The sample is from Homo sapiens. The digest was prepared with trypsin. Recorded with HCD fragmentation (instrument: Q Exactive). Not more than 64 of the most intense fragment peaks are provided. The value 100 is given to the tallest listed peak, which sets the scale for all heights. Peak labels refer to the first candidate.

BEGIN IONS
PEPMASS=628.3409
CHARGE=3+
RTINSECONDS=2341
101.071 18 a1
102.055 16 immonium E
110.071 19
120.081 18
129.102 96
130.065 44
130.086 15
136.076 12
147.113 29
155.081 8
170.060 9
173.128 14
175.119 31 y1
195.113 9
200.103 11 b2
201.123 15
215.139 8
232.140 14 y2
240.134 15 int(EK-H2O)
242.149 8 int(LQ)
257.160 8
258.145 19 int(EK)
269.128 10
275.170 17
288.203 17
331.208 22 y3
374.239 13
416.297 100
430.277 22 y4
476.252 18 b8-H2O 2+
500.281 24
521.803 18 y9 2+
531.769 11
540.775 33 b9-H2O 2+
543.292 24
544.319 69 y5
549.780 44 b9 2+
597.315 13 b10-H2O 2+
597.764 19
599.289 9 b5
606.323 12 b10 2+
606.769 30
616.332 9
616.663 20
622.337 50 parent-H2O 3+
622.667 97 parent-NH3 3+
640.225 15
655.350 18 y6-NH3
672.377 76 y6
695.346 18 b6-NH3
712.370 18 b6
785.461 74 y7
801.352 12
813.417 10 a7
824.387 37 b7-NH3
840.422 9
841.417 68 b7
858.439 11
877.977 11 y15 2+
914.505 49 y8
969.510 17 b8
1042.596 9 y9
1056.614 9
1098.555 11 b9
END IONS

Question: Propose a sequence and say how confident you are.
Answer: QANRELEKELQNVVGR [99%]

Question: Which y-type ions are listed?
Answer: y1, y2, y3, y4, y5, y6, y7, y8, y9 and y15.